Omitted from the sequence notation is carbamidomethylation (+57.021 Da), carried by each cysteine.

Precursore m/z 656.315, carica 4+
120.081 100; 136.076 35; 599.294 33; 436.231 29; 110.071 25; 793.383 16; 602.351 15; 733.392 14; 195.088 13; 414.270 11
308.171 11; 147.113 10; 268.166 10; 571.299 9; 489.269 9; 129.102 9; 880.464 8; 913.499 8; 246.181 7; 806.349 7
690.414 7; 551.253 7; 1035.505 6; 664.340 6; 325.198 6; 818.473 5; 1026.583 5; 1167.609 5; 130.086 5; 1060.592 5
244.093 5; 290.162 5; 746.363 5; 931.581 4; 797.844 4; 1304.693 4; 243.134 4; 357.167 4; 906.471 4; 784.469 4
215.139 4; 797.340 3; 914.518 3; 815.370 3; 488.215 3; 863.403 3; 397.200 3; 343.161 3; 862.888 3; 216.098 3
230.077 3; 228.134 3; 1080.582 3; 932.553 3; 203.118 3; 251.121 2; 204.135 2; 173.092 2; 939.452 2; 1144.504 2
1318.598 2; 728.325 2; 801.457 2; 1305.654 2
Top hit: HGIQYFNN[+0.9840]NTQHSSLFMLNEVK, 45%; or HGIQYFN[+0.9840]NNTQHSSLFMLNEVK, 30%; or HGIQYFNNN[+0.9840]TQHSSLFMLNEVK, 20%
The site of the modification is ambiguous.
From protein: Kininogen-1 (KNG1, P01042); Location: 162-183; Species: Homo sapiens; Precursor neutral mass: 2621.231 Da
Explained peaks (best match):
147.113 y1
246.181 y2
489.269 y4
602.351 y5
733.392 y6
880.464 y7
1080.582 y9
1167.609 y10
195.088 b2
308.171 b3
436.231 b4
599.294 b5
746.363 b6
488.215 b8 2+
728.325 b12 2+
129.102 y1-H2O
130.086 y1-NH3
290.162 b3-H2O
806.349 b14-H2O 2+
862.888 b15-H2O 2+
571.299 a5
216.098 int(NT)
228.134 int(LN)
230.077 int(NN[+0.9840])
244.093 int(NE)
343.161 int(NEV)
110.071 Imm-H
120.081 Imm-F
136.076 Imm-Y

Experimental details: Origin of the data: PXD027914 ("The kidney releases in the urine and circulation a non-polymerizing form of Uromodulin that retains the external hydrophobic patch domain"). Source species: Homo sapiens. Recorded for this sample: material: urine; method: Orbitrap Exploris 480, FAIMS 3 compensation voltages, 180 min gradient. The sample was digested using trypsin. Frag. method: HCD.